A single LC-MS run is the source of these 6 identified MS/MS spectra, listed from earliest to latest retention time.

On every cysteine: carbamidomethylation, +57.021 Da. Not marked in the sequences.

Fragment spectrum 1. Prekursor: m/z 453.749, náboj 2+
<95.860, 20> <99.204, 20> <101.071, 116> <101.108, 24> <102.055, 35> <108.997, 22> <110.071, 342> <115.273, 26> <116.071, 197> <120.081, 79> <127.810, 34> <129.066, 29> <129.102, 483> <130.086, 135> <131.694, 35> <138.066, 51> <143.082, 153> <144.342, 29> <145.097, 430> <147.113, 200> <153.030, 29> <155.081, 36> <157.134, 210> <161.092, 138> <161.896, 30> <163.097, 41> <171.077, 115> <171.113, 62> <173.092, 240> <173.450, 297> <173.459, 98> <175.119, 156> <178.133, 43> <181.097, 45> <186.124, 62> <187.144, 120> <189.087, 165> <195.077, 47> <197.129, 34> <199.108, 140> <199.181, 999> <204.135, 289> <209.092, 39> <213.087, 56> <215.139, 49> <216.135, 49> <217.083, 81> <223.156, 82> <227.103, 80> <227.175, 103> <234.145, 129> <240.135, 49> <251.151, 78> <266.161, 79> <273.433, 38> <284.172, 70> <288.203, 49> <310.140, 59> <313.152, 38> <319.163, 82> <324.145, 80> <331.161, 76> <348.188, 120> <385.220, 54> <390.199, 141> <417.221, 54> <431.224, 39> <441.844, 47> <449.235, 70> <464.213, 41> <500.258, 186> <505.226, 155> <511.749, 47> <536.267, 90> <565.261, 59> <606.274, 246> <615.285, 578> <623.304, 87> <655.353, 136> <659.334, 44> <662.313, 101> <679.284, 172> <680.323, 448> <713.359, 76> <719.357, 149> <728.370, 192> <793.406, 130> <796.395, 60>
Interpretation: ILGSSTNSK
Estimated confidence: 99%
Other possibilities: n/a
Modified residues: none
Bond coverage: 8 of 8
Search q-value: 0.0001
Annotation:
199.181  a2
129.102  y1-H2O
680.323  y7
606.274  y6-NH3
147.113  y1
130.086  y1-NH3
793.406  y8
234.145  y2
348.188  y3
227.175  b2
662.313  y7-H2O
536.267  y5
623.304  y6
331.161  y3-NH3
449.235  y4
216.135  y2-H2O
431.224  y4-H2O
101.108  imm K

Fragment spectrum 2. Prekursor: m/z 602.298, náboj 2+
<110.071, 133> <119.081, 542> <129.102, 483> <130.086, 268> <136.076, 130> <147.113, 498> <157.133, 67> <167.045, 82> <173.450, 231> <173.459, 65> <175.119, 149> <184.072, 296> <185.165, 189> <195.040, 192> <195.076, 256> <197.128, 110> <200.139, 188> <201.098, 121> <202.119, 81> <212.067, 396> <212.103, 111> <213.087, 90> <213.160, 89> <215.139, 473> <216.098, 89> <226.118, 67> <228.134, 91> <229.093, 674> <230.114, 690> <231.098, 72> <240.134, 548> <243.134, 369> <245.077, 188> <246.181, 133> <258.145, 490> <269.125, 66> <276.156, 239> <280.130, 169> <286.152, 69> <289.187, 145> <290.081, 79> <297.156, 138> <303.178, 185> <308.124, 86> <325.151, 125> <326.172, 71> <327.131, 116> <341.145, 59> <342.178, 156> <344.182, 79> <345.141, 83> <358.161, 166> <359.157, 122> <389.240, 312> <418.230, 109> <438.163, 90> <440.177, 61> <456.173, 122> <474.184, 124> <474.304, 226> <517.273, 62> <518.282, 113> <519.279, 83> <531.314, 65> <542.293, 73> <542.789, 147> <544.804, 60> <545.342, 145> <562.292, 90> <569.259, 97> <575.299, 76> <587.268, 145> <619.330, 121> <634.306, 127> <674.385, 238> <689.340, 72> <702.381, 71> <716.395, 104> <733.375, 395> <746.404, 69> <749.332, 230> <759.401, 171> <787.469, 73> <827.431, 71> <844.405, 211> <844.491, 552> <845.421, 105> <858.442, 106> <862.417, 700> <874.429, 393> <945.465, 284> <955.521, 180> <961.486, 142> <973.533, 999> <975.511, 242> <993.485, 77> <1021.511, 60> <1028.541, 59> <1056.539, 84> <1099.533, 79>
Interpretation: NNIENTELEK
Estimated confidence: 99%
Other possibilities: n/a
Modified residues: none
Bond coverage: 8 of 9
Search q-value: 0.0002
Annotation:
862.417  y7
229.093  b2
147.113  y1
258.145  y2-H2O
129.102  y1-H2O
212.067  b2-NH3
733.375  y6
389.240  y3
130.086  y1-NH3
276.156  y2
844.405  y7-H2O
342.178  b3
325.151  b3-NH3
474.184  internal-ENTE
201.098  a2
619.330  y5
327.131  internal-ENT-H2O
518.282  y4
345.141  internal-ENT
344.182  internal-TEL
326.172  internal-TEL-H2O
Probable co-eluting peptide: TQEGIERLEK, 2+, precursor 601.82. Ions: b2 230.114, b3 359.157, y4 545.342, y5 674.385, y6 787.469, y7 844.491, y8 973.533, b9 1056.539

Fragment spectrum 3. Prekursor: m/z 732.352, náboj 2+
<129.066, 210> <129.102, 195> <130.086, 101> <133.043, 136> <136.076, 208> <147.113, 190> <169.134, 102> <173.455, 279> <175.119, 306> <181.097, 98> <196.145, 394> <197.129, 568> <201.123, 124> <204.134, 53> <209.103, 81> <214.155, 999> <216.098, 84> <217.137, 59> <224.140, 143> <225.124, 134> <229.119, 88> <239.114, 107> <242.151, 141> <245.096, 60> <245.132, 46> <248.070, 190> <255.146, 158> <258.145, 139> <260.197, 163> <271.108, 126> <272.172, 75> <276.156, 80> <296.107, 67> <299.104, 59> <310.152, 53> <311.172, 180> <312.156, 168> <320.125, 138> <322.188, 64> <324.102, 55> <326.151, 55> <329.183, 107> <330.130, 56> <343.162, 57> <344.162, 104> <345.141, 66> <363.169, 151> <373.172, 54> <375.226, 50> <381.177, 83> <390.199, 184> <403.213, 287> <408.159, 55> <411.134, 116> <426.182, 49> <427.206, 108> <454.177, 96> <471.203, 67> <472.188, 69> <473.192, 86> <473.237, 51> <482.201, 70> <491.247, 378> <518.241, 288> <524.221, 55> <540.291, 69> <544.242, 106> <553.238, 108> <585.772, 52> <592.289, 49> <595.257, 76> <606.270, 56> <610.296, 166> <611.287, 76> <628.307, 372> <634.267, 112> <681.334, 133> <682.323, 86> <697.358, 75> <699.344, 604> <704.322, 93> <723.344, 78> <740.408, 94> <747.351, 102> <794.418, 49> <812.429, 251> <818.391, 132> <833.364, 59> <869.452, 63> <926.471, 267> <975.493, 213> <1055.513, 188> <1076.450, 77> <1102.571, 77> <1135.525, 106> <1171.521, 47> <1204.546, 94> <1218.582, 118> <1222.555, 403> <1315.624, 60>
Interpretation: QISCYIAHTNEK
Estimated confidence: 99%
Other possibilities: n/a
Modified residues: only the fixed ones
Bond coverage: 10 of 11
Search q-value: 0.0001
Annotation:
214.155  a2
699.344  y6
1222.555  y10
491.247  y4
628.307  y5
812.429  y7
975.493  y8
136.076  imm Y
129.102  y1-H2O
147.113  y1
248.070  internal-SC
390.199  y3
311.172  b3-H2O
312.156  b3-NH3
610.296  y5-H2O
224.140  b2-H2O
242.151  b2
258.145  y2-H2O
133.043  imm C(cam)
225.124  b2-NH3
681.334  y6-H2O
818.391  b7-H2O
201.123  internal-IS
411.134  internal-SCY
634.267  b5-H2O
239.114  internal-HT
329.183  b3
1135.525  y9
747.351  b6-H2O
130.086  y1-NH3
1204.546  y10-H2O
682.323  y6-NH3
216.098  internal-TN
209.103  internal-AH
276.156  y2
723.344  prec-H2O(2+)
482.201  internal-HTNE
472.188  b4-NH3
471.203  b4-H2O
296.107  internal-CY-CO
345.141  internal-TNE
322.188  internal-IAH
524.221  internal-ISCY
324.102  internal-CY
373.172  y3-NH3
310.152  internal-AHT
585.772  b10-H2O(2+)
473.237  y4-H2O
794.418  y7-H2O
1171.521  b10-NH3

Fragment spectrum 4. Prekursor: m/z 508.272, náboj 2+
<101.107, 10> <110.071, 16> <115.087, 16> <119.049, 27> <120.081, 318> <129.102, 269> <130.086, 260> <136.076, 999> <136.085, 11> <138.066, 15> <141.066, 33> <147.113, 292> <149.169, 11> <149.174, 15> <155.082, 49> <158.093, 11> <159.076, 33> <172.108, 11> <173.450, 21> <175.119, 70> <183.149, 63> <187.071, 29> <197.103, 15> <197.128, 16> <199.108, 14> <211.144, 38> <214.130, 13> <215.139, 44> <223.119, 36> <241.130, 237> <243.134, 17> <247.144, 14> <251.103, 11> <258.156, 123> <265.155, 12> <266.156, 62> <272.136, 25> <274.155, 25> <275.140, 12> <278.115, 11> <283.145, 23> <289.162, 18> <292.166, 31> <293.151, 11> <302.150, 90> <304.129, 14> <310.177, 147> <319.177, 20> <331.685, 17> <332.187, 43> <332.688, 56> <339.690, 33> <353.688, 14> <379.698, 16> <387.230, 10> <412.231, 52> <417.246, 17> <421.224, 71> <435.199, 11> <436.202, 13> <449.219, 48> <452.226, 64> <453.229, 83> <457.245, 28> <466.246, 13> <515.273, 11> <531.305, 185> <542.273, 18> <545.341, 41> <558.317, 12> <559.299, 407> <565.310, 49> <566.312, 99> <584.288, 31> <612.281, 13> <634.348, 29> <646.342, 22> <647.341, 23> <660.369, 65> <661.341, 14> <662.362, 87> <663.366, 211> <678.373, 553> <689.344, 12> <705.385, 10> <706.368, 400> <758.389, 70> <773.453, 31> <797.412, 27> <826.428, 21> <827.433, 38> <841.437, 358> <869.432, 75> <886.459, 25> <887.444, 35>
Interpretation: TRPGFFYK
Estimated confidence: 99%
Other possibilities: n/a
Modified residues: none
Bond coverage: 6 of 7
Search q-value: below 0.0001
Annotation:
136.076  imm Y
678.373  a6
559.299  b5
706.368  b6
841.437  a7
120.081  imm F
147.113  y1
129.102  y1-H2O
130.086  y1-NH3
241.130  b2-NH3
531.305  a5
310.177  y2
258.156  b2
302.150  internal-PGF
869.432  b7
758.389  y6
412.231  b4
155.082  internal-PG
449.219  internal-PGFF
292.166  y2-H2O
457.245  y3
542.273  b5-NH3
379.698  y6(2+)
661.341  y5
353.688  b6(2+)
612.281  internal-PGFFY
689.344  b6-NH3
293.151  y2-NH3
101.107  imm K

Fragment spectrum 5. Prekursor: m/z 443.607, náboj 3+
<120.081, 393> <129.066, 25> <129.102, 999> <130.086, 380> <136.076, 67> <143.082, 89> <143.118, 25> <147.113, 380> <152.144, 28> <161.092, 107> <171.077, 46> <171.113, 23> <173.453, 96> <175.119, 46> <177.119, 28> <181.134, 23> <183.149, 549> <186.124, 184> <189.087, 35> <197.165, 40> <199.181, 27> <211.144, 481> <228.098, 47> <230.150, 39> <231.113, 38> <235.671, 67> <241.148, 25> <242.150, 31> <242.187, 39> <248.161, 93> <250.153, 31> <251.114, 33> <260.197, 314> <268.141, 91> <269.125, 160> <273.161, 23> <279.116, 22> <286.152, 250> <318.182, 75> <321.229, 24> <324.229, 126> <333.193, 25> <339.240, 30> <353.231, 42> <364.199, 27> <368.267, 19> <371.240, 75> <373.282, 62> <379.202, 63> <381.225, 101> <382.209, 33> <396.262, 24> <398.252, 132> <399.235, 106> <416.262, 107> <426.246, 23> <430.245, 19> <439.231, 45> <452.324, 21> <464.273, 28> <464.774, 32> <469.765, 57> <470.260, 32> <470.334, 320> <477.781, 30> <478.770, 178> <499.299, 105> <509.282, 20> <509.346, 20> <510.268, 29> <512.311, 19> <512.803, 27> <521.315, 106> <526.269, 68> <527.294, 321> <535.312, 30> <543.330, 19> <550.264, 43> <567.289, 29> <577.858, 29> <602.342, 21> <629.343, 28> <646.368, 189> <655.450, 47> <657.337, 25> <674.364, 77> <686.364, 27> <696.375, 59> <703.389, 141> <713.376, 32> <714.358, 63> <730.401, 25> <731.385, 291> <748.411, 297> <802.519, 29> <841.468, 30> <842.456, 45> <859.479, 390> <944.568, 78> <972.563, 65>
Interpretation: ERIQFGKPIIK
Estimated confidence: 99%
Other possibilities: n/a
Modified residues: none
Bond coverage: 9 of 10
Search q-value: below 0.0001
Annotation:
129.102  y1-H2O
183.149  internal-PI-CO
211.144  internal-PI
120.081  imm F
859.479  b7
130.086  y1-NH3
147.113  y1
527.294  b4
470.334  y4
260.197  y2
731.385  b6
286.152  b2
646.368  a5
186.124  internal-GK
478.770  b8(2+)
269.125  b2-NH3
703.389  a6
398.252  internal-RIQ
324.229  internal-PII
399.235  b3
499.299  a4
381.225  b3-H2O
268.141  b2-H2O
674.364  b5
371.240  a3
235.671  y4(2+)
714.358  b6-NH3
373.282  y3
469.765  b8-H2O(2+)
655.450  y6
842.456  b7-NH3
242.187  y2-H2O
382.209  b3-NH3
470.260  b8-NH3(2+)
713.376  b6-H2O
242.150  internal-IQ
339.240  internal-KPI
841.468  b7-H2O
535.312  b9(2+)
802.519  y7
510.268  b4-NH3
333.193  internal-FGK
657.337  b5-NH3
396.262  internal-GKPI
452.324  y4-H2O
509.282  b4-H2O
430.245  b7(2+)

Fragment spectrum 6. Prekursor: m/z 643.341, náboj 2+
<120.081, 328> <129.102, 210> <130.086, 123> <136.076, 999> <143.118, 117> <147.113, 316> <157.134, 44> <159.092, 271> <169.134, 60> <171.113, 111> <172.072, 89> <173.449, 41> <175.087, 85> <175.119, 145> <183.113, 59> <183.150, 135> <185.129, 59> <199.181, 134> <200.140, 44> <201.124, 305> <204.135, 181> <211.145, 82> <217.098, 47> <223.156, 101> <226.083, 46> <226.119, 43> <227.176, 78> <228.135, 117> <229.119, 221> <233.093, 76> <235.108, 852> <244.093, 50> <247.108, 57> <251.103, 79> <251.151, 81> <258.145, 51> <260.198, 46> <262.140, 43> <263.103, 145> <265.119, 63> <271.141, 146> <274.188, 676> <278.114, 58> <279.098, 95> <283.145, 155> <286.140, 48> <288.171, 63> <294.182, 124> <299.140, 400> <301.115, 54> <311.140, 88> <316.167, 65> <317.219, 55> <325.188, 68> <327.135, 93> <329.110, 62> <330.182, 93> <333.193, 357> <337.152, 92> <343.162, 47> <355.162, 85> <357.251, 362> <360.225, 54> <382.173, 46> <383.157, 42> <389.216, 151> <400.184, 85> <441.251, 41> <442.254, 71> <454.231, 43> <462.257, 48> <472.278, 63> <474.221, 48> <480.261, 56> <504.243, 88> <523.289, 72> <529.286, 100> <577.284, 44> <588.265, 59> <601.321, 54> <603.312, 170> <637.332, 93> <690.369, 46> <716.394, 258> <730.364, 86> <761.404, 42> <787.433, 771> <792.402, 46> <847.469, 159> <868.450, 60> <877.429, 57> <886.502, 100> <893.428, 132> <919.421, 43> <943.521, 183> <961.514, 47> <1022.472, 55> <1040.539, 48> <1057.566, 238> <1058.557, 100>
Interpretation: VENGVALVDDVR
Estimated confidence: 99%
Other possibilities: n/a
Modified residues: none
Bond coverage: 10 of 11
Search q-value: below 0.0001
Annotation:
787.433  y7
274.188  y2
201.124  a2
716.394  y6
1057.566  y10
229.119  b2
943.521  y9
603.312  y5
389.216  y3
271.141  internal-NGV
175.119  y1
228.135  internal-GVA
886.502  y8
529.286  y10(2+)
504.243  y4
400.184  b4
301.115  internal-ENG
1040.539  y10-NH3
343.162  b3
382.173  b4-H2O
383.157  b4-NH3

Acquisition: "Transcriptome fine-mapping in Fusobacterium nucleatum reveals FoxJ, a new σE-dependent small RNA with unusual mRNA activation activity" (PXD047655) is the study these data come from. The origin of the sample is Fusobacterium nucleatum subsp. nucleatum ATCC 23726. The sample: strain: ATCC 23726; material: cells; genome: NZ_CP028109.1. enzyme=trypsin. Spectra from Orbitrap Fusion, fragmentation method HCD.